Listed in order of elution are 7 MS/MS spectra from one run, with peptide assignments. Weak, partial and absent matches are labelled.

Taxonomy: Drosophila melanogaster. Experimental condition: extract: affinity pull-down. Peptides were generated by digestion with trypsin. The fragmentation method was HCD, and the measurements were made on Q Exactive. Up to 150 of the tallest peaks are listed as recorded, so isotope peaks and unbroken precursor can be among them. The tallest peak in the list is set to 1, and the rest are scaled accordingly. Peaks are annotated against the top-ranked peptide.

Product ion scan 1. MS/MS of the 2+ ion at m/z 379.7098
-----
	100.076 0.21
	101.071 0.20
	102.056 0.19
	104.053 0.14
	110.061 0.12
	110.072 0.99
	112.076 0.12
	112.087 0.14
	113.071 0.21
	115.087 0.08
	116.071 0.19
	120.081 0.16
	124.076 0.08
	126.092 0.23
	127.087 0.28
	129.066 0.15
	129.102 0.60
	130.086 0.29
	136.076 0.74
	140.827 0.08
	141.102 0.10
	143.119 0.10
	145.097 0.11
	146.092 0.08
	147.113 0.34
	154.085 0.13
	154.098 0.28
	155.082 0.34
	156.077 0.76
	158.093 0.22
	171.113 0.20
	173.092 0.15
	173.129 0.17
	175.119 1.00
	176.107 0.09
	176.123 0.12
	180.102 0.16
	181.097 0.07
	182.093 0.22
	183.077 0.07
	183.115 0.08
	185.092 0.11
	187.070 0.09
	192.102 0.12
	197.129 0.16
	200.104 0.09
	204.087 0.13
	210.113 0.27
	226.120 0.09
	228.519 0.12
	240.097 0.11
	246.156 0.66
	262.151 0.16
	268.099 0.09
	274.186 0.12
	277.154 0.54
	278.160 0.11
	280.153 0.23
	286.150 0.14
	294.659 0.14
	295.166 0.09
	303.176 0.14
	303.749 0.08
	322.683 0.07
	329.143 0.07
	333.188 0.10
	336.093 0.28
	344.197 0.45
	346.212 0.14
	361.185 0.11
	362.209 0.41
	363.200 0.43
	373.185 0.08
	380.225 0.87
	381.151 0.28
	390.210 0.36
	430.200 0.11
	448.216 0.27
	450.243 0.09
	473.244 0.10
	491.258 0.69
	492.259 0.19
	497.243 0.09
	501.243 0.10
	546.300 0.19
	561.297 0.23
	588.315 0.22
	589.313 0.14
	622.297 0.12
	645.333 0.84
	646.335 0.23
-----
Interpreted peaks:
175.119 y1
645.333 y6
491.258 y4
390.210 y3
646.335 y6 13C
158.093 y1-NH3
588.315 y5
101.071 Imm-Q
171.113 b2
492.259 y4 13C
286.150 y2-NH3
112.087 Imm-R-NH3
294.659 y5^2+
303.176 y2
176.123 y1 13C
473.244 y4-H2O
143.119 a2
373.185 y3-NH3
Top hit: IGPTSQR, 0.95
Measured neutral mass: 757.405 Da

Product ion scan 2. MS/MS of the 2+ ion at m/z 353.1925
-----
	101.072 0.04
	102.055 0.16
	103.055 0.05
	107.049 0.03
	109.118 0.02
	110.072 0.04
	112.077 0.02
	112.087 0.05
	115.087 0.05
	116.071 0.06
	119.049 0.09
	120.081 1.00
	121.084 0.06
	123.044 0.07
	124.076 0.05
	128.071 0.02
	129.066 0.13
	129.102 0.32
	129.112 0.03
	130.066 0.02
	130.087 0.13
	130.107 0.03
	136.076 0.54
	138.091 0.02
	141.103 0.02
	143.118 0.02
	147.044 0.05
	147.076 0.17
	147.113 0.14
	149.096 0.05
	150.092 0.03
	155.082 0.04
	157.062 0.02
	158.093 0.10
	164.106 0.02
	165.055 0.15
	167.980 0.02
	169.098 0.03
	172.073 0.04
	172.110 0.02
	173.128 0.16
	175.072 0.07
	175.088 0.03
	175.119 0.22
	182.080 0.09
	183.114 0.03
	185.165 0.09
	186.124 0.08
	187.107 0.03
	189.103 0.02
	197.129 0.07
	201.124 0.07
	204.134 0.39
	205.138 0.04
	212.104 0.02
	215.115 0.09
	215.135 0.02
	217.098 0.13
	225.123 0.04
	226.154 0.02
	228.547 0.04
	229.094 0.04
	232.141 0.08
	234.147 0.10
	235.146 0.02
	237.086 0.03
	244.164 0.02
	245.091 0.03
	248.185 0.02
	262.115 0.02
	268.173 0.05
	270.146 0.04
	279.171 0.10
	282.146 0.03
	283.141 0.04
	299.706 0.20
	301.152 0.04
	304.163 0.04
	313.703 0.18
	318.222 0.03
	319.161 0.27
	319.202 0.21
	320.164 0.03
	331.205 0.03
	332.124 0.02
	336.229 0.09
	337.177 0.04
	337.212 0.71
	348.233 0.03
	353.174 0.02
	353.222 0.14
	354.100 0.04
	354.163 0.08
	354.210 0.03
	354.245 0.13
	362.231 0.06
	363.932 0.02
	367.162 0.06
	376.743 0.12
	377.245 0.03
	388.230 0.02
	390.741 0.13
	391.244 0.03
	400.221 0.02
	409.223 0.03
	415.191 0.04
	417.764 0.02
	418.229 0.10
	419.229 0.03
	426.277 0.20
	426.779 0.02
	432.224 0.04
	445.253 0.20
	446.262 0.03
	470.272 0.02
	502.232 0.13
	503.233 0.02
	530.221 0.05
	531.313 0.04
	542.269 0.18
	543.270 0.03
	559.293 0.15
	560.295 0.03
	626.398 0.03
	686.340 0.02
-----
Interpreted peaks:
204.134 y2
129.102 y1-H2O
319.161 y3
147.076 a2
147.113 y1
130.087 y1-NH3
418.229 y4
186.124 y2-H2O
175.072 b2
531.313 y5
301.152 y3-H2O
205.138 y2 13C
270.146 b3-H2O
187.107 y2-NH3
320.164 y3 13C
419.229 y4 13C
157.062 b2-H2O
400.221 y4-H2O
Top hit: SSLVDGK, 0.85
Measured neutral mass: 704.370 Da

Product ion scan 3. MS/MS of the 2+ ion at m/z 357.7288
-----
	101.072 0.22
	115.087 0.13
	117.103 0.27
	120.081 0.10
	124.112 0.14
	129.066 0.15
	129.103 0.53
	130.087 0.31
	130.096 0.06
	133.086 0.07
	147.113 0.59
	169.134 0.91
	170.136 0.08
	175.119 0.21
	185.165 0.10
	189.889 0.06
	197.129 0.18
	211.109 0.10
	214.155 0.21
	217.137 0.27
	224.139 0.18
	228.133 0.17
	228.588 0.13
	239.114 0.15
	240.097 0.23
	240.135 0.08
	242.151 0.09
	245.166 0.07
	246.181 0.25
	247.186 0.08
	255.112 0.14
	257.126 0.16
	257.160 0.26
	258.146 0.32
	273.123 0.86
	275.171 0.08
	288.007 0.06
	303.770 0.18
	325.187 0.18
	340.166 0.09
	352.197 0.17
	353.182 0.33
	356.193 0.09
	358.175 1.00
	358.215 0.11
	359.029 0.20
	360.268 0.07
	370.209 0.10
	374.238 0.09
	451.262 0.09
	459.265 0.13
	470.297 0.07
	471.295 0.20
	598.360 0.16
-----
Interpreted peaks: no assignments
Top hit: no reliable match
Measured neutral mass: 713.443 Da

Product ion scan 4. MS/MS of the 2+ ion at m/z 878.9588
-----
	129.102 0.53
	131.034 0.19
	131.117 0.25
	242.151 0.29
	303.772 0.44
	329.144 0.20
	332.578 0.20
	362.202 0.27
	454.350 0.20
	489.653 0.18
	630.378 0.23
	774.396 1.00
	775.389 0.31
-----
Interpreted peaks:
774.396 y7
129.102 y1-H2O
242.151 b2
362.202 y3
329.144 int DAAA
Top hit: LQGSAVDAAAVPLSDSQK, 0.60
Measured neutral mass: 1755.903 Da

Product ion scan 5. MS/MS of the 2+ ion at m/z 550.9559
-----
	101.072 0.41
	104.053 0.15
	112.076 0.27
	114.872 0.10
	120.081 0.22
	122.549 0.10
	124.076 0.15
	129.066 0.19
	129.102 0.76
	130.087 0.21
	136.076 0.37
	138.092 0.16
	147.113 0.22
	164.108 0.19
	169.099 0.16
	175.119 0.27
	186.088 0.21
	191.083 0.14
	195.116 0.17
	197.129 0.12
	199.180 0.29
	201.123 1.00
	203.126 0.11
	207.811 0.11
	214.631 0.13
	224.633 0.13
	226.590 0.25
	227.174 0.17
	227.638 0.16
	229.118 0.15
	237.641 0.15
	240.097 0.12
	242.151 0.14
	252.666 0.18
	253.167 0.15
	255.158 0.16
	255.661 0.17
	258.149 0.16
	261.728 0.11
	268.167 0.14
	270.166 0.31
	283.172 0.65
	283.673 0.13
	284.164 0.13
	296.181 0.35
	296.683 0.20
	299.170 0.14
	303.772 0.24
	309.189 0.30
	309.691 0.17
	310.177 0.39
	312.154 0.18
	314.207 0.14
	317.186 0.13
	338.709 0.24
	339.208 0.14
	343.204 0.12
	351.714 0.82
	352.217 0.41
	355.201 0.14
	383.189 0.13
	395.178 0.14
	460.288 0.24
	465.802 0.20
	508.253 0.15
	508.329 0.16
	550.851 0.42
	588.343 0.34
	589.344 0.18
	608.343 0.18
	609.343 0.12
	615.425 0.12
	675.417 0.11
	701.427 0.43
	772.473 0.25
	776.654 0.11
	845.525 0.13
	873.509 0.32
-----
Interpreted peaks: no assignments
Top hit: unidentified
Measured neutral mass: 1099.897 Da

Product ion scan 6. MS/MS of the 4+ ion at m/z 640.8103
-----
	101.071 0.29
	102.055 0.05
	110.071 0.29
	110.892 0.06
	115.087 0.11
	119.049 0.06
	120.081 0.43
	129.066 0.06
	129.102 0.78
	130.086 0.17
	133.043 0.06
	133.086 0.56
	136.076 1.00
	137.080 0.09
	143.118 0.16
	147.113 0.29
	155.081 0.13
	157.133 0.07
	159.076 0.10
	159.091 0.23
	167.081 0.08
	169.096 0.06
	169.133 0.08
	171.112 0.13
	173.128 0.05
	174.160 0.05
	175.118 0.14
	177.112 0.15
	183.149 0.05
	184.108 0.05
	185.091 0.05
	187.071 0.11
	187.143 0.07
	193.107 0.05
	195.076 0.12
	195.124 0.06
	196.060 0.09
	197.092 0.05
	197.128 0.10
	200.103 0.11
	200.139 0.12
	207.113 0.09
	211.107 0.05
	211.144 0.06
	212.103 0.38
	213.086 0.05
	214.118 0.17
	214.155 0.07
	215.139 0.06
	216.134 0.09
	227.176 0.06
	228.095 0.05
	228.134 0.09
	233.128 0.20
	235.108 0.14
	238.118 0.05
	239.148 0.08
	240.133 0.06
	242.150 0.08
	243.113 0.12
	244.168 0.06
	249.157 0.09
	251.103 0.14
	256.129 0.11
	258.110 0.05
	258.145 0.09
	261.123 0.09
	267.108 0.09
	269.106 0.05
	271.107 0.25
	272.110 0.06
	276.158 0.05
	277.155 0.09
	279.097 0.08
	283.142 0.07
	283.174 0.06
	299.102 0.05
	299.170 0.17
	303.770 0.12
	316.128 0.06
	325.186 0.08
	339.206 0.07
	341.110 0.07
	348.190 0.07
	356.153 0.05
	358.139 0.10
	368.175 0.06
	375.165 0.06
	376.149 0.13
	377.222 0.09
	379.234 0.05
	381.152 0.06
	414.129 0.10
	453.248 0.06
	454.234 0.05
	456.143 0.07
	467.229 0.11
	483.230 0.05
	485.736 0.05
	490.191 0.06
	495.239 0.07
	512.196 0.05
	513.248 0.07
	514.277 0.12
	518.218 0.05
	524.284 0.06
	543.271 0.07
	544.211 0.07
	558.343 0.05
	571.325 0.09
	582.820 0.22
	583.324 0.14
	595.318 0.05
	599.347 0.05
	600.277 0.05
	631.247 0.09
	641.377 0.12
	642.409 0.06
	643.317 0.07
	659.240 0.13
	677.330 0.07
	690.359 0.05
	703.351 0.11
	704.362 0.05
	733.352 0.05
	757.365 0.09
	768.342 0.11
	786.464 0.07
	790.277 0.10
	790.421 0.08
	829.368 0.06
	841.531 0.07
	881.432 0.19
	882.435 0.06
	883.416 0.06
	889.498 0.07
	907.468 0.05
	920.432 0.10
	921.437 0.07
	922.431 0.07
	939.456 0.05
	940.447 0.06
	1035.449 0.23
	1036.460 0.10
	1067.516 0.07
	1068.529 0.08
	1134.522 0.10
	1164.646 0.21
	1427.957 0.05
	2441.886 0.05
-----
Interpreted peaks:
136.076 Imm-Y
129.102 y1-H2O
212.103 b2
110.071 Imm-H
147.113 y1
1035.449 y8
130.086 y1-NH3
376.149 int PYD
514.277 y4
195.076 b2-NH3
256.129 int PGT
920.432 y7
1036.460 y8 13C
1134.522 y9
358.139 b3-NH3
137.080 Imm-Y 13C
377.222 y3
757.365 y6
325.186 int PNI
643.317 y5
544.211 b5-NH3
921.437 y7 13C
375.165 b3
283.174 int KPG
381.152 int NEH
490.191 b4
368.175 int HMV
102.055 Imm-E
184.108 a2
238.118 int PGT-H2O
258.110 int DAA
Top hit: NPYDAASKPGTPNIVDYNEHMVK, 0.90
Measured neutral mass: 2559.212 Da

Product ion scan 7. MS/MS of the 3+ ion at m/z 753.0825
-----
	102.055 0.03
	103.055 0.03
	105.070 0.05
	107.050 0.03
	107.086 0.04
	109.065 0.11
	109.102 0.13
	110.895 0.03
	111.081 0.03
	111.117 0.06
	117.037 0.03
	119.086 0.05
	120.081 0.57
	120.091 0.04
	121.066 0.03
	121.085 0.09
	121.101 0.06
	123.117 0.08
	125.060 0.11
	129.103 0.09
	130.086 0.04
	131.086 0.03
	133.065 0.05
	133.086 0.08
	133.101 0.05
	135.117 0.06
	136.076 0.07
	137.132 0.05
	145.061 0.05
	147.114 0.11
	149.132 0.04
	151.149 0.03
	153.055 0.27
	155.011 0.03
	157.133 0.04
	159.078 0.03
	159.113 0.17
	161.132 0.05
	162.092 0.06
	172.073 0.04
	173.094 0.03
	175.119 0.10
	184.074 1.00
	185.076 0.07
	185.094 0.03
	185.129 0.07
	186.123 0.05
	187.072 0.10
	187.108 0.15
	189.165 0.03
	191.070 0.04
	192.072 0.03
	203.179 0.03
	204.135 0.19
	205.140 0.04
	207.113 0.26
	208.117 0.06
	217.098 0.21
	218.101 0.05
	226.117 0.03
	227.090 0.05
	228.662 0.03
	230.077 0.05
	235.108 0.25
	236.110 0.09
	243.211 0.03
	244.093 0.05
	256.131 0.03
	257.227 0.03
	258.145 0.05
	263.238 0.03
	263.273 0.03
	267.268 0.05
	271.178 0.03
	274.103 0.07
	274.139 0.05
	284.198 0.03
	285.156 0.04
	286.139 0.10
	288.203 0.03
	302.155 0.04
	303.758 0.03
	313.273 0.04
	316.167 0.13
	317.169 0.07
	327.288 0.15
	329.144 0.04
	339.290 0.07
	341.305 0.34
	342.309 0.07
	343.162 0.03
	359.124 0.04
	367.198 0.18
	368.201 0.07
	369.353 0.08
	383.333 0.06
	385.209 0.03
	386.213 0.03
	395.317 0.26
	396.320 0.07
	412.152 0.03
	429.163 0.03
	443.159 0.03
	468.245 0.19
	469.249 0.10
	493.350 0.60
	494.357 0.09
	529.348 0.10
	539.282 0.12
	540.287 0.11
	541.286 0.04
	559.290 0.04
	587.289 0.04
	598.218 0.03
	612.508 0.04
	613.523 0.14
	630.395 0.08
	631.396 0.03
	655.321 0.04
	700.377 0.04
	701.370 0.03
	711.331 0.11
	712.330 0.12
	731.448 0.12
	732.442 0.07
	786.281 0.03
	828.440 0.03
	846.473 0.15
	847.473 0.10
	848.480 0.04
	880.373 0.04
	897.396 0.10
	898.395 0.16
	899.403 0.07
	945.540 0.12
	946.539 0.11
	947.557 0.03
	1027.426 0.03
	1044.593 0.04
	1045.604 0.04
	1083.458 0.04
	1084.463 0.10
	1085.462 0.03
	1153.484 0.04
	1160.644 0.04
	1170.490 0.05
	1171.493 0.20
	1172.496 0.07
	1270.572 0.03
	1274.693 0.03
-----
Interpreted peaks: no assignments
Top hit: none found
Measured neutral mass: 2256.226 Da
Several fragments fit a peptide of similar m/z: FSVSGEGEGDATYGK, 2+, precursor 752.33. Ions: y1 147.114, y2 204.135, b2 235.108, y3 367.198, y4 468.245, y5 539.282, y7 711.331, y9 897.396, y11 1083.458, y12 1170.490